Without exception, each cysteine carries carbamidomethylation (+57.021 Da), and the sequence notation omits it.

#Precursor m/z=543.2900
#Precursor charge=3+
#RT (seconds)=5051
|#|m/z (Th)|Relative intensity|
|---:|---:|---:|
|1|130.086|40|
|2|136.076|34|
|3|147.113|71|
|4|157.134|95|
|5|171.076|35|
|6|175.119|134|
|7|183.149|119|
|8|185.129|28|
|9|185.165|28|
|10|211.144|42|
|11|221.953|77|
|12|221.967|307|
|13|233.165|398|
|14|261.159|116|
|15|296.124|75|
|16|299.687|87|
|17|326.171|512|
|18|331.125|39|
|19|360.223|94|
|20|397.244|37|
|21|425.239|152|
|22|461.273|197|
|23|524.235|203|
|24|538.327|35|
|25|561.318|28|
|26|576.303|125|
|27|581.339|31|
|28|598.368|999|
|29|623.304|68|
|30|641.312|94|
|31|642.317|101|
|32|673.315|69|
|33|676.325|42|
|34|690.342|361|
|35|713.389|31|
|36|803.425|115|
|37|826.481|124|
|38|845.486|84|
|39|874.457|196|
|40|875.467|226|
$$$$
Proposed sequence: ESPLDVIAINDTGGVK (0.99)
PTMs: none; Chemical formula: C70H118N18O26; Theoretical neutral mass: 1626.8465 Da; Error: +1.0 ppm; Explained intensity: 43%; Bonds covered: 8 of 15; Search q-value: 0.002; Organism: Cajanus cajan; Measured neutral mass: 1626.848 Da
Assignments: 130.086 y1-NH3, 147.113 y1, 296.124 b3-H2O, 326.171 internal PLD, 331.125 internal NDT, 360.223 y4, 425.239 internal PLDV, 461.273 y5, 524.235 b5-H2O, 538.327 internal PLDVI, 576.303 y6, 623.304 b6-H2O, 641.312 b6, 673.315 y7-NH3, 690.342 y7, 803.425 y8, 874.457 y9

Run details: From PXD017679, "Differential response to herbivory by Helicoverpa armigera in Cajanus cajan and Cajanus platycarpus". Biological source: Cajanus cajan. Leaf protein extraction, FASP digestion with trypsin, C18 stage-tip cleanup, LC-MS/MS on Q Exactive HF. Experimental condition: material: leaf. Cleaved with trypsin. The mass spectrometer was Q Exactive HF.